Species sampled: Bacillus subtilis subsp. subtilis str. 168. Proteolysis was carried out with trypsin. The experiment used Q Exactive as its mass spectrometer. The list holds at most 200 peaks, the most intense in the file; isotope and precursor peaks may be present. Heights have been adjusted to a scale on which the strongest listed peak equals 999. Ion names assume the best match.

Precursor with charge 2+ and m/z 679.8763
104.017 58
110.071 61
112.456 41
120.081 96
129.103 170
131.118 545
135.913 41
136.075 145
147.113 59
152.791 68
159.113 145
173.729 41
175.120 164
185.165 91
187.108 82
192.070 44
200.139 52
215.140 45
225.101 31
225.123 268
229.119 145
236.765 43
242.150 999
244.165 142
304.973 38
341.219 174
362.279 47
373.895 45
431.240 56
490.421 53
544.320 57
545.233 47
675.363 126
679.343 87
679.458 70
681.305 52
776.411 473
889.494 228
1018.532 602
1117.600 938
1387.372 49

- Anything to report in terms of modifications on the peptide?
  None to report.

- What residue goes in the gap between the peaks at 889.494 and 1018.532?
  The spacing comes out at 129.038. That corresponds to glutamate (E), residue mass 129.043.

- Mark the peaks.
  - 175.12: y1
- 215.14: int LT
- 225.12: b2-NH3
- 229.12: int VE
- 242.15: b2
- 341.22: b3
- 431.24: y3
- 544.32: y4
- 675.36: y5
- 776.41: y6
- 889.49: y7
- 1018.53: y8
- 1117.60: y9

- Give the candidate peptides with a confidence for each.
  - LQVELTMIQQR (prob. 99%)

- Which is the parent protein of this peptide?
  Signal transduction histidine-protein kinase/phosphatase DegS (degS, P13799), residues 100 to 110.

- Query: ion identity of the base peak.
  m/z 242.150 is labelled b2, which refers to the first 2 residues (LQ), charge 1+.